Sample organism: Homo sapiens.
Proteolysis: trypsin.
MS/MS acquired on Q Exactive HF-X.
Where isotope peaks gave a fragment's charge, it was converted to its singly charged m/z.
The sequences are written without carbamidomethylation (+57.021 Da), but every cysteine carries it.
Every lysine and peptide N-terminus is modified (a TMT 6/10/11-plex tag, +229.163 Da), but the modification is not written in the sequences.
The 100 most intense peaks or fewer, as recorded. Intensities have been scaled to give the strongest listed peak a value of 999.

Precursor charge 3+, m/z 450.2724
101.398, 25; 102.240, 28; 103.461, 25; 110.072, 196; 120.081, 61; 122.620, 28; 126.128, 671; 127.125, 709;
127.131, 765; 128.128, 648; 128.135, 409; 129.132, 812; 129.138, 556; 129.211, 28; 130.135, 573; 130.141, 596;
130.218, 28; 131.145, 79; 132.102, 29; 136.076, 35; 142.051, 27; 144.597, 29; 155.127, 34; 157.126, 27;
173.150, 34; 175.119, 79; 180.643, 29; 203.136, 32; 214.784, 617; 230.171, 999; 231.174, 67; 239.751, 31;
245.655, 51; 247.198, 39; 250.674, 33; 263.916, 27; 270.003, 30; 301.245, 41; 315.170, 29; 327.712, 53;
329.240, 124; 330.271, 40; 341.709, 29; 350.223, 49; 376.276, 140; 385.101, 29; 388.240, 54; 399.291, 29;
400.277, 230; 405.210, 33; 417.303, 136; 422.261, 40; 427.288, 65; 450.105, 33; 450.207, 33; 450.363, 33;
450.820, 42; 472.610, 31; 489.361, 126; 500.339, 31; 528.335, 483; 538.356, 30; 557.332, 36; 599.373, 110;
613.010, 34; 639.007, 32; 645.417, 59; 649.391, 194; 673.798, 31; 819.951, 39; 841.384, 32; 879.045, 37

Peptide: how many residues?
Number of residues: 8.

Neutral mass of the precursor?
First m/z − 1.00728, then × 3: 1347.795 Da.

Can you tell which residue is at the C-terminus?
Leucine or isoleucine, L/I.

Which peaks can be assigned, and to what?
126.128: reporter, 127.125: reporter, 127.131: reporter, 128.128: reporter, 128.135: reporter, 129.132: reporter, 129.138: reporter, 130.135: reporter, 130.141: reporter, 131.145: reporter, 132.102: y1, 230.171: cleaved tag, 231.174: cleaved tag 13C, 301.245: a1, 329.240: b1, 400.277: b2, 489.361: y2, 500.339: a3, 528.335: b3, 599.373: b4, 649.391: y3

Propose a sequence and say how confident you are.
VAQATCKL (99%)

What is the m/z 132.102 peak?
m/z: 132.102 | Ion: y1 | Description: the last residue (L), charge 1+